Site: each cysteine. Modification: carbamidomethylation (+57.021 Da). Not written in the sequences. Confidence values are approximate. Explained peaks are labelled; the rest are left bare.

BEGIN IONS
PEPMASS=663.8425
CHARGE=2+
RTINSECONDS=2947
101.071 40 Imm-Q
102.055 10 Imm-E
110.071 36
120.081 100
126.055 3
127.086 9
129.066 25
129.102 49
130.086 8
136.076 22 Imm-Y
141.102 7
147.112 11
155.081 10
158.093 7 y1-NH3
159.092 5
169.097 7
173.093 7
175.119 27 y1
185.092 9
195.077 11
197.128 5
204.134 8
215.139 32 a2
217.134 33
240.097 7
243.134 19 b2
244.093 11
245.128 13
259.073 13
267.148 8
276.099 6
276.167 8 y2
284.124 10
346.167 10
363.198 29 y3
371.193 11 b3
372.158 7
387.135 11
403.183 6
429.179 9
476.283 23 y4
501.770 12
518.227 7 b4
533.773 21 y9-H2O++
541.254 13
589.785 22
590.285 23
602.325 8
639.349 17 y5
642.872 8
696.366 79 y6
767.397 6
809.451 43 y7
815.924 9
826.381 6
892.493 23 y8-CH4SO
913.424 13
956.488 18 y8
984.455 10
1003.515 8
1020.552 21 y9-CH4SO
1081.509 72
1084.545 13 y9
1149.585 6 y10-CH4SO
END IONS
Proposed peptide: IEQM(ox)LGYLSTR
P(correct): 0.99
Mass error: +4.1 ppm; Matched intensity: 42%; Protein: NTR domain-containing protein (DPMN_172131, A0A9D4E2J1); Order not shown by the fragments: I1-E2

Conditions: The sample comes from Dreissena polymorpha. The peptides come from proteins digested with trypsin. Instrument for these spectra: Q Exactive HF.